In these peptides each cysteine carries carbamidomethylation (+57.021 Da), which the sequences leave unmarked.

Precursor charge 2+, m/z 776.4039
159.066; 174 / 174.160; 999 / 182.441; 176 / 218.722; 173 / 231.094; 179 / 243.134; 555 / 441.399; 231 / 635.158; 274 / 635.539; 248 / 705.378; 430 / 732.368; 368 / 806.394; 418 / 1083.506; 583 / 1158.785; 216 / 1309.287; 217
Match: LELLNYSNSTEIR - 90%
Precursor error: -0.5 ppm
Intensity explained: 30%
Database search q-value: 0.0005
From protein: Protein lin-61 (lin-61, B2D6M2)
Protein positions: 305-317
Protein's organism: Caenorhabditis elegans
Neutral mass: 1550.793 Da
Residues whose order the peaks leave open: L1-E2, N5-Y6, S7-R13
Peak assignments: y7 (806.394) | y9 (1083.506) | b2 (243.134)

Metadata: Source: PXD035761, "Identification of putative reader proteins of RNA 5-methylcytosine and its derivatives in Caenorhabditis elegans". In terms of species, the sample is from Caenorhabditis elegans. Sample conditions: material: whole worm lysate, RNA bait pulldown; time: gravid adult; medium: NGM plates with E. coli HB101. Digestion was done with trypsin. MS instrument: Q Exactive. Fragments with a clear isotope pattern were recalculated as singly charged ions.